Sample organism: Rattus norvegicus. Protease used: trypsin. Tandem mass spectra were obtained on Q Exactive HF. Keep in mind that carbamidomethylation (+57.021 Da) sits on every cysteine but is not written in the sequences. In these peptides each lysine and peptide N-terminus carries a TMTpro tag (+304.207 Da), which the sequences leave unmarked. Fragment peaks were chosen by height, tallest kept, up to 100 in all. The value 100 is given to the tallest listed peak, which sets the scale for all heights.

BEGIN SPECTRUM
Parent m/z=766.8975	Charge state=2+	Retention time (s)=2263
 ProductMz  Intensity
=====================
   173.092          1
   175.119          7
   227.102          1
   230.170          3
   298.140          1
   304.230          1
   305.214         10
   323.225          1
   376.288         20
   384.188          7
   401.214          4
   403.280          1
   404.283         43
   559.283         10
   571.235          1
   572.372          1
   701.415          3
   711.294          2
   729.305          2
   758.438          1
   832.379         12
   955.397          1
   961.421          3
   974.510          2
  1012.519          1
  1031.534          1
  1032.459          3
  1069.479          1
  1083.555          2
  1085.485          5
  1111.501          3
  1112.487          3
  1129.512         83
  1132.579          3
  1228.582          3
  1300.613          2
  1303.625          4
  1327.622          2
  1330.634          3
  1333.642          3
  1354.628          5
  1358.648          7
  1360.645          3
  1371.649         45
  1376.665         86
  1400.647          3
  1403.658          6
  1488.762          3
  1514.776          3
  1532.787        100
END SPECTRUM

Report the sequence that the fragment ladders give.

With m/z 766.8975 and charge 2+, the precursor has a neutral mass of 1531.780 Da.

y ladder as read from the C-terminus, with water plus a proton (19.018) as the base:
y1 175.119: +156.101 = R
y3 401.214: +226.095 = a mass that would fit E + P
y5 559.283: +158.069 = a mass that would fit A + S, or G + T
y 832.379: +273.096 = a mass that would fit C(+57.02) + L/I, or S + W
y 961.421: +129.042 = E
y 1032.459: +71.038 = A
y 1129.512: +97.053 = P
How far from the last y ion to MH+? 403.28 = V with the terminal +304.21

b series read N-terminus first; origin at a proton (1.007):
b1 404.283: +403.276 = V with the terminal +304.21
b3 572.372: +168.089 = a mass that would fit A + P
b4 701.415: +129.043 = E
b5 758.438: +57.023 = G
b7 974.510: +216.072 = a mass that would fit D + T, or E + S
b8 1031.534: +57.024 = G
b9 1132.579: +101.045 = T
From the last b ion to the whole peptide (MH+ - H2O): 382.20 = an unassigned stretch

Combined: VPAEG<gap 216.072>GT<gap 226.095>R. These steps give only the mass of each gap.

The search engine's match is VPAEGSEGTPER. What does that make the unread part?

- SE: calculated 216.075, observed 216.072
- PE: calculated 226.095, observed 226.095
Total: 1531.780 Da calculated, 1531.780 Da from the precursor.

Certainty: very high
Ions assigned: y1 = 175.119, int PE = 227.102, int PAE = 298.140, cleaved tag = 305.214, a1 = 376.288, y3-NH3 = 384.188, y3 = 401.214, b1 = 404.283, y5 = 559.283, int PAEGSE = 571.235, b3 = 572.372, b4 = 701.415, b5 = 758.438, y8 = 832.379, y9 = 961.421, b7 = 974.510, b8 = 1031.534, y10 = 1032.459, y11-H2O = 1111.501, y11-NH3 = 1112.487, y11 = 1129.512, b9 = 1132.579, precursor = 1532.787